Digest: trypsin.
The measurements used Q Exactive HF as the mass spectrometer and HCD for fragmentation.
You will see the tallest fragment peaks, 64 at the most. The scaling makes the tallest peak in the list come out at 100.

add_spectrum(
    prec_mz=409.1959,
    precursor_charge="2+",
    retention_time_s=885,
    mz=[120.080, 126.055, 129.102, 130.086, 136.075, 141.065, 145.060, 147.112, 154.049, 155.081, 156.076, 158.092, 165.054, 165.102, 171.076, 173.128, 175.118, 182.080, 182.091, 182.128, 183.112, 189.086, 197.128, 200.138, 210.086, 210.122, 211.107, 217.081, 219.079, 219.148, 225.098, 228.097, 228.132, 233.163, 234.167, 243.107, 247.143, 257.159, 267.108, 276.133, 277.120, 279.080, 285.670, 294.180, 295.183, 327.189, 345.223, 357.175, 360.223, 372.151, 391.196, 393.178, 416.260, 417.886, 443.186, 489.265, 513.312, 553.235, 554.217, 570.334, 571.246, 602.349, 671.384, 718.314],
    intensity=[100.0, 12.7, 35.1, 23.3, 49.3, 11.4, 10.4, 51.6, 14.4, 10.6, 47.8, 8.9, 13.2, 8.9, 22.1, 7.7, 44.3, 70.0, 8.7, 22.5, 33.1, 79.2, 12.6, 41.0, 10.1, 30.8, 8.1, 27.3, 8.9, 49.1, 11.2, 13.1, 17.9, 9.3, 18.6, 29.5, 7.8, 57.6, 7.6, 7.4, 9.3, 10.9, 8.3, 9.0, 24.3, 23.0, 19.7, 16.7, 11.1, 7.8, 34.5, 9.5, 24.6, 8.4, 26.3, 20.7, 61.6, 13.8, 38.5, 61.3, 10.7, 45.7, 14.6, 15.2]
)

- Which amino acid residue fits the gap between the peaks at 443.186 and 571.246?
  Spacing 128.060 -> glutamine (Q), residue mass 128.059.

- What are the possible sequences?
  VFQAESH (99%)

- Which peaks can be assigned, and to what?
  120.08	immonium F
219.15	a(2)
156.08	y(1)
554.22	y(5)-NH3
243.11	y(2)
443.19	y(4)
718.31	y(6)
553.24	y(5)-H2O
225.10	y(2)-H2O
571.25	y(5)
277.12	y(5)-H2O++
372.15	y(3)
247.14	b(2)

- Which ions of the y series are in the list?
  y1, y2, y3, y4, y5 and y6.

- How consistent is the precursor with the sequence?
  The mass error is +0.8 ppm, as the calculated m/z is 409.1956.

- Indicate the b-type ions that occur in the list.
  b2.